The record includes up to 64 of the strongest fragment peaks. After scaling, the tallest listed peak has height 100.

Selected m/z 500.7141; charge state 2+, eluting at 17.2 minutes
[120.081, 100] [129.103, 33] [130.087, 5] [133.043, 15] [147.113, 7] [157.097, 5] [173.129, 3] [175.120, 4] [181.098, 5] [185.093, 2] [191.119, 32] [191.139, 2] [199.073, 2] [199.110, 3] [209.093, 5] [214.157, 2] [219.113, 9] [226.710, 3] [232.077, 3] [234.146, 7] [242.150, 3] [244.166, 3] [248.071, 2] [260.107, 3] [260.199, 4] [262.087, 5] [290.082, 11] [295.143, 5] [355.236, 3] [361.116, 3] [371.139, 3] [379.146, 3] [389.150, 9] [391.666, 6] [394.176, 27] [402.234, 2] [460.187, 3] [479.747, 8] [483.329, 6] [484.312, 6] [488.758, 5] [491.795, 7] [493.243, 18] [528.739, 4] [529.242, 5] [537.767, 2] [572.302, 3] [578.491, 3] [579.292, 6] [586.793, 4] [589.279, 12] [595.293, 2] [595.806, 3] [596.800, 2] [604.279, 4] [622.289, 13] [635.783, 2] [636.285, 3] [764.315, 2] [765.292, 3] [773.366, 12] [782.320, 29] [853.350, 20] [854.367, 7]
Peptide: FAC(+57.02)EVC(+57.02)SK
Certainty: 99%
Modifications: carbamidomethylation on C3 and carbamidomethylation on C6 | Precursor mass error: -1.7 ppm | Explained intensity: 69% | Taxon: Homo sapiens
Peak labels:
147.11,y1+
234.15,y2+
394.18,y3+
493.24,y4+
622.29,y5+
782.32,y6+
391.67,y6++
853.35,y7+
219.11,b2+
379.15,b3+
129.10,y1-H2O+
130.09,y1-NH3+
604.28,y5-H2O+
764.32,y6-H2O+
765.29,y6-NH3+
191.12,a2+
232.08,int(AC(+57.02))
248.07,int(C(+57.02)S)
260.11,int(VC(+57.02))
262.09,int(C(+57.02)E-CO)
290.08,int(C(+57.02)E)
371.14,int(C(+57.02)EV-H2O)
389.15,int(C(+57.02)EV)
460.19,int(AC(+57.02)EV)
120.08,imm. F
133.04,imm. C(cam)

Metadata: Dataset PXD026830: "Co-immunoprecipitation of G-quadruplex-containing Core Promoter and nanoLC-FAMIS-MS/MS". The sample is from Homo sapiens. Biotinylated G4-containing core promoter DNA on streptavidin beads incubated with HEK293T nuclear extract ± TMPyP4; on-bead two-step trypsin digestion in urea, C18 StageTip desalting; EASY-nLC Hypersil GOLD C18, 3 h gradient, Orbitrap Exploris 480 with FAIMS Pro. Recorded for this sample: strain: HEK293T; material: nuclear extract; extract: pull-down with biotinylated G4-containing core promoter DNA; treatment: vehicle (DMSO). Digested with trypsin. Instrument: Orbitrap Exploris 480 (fragmentation by HCD).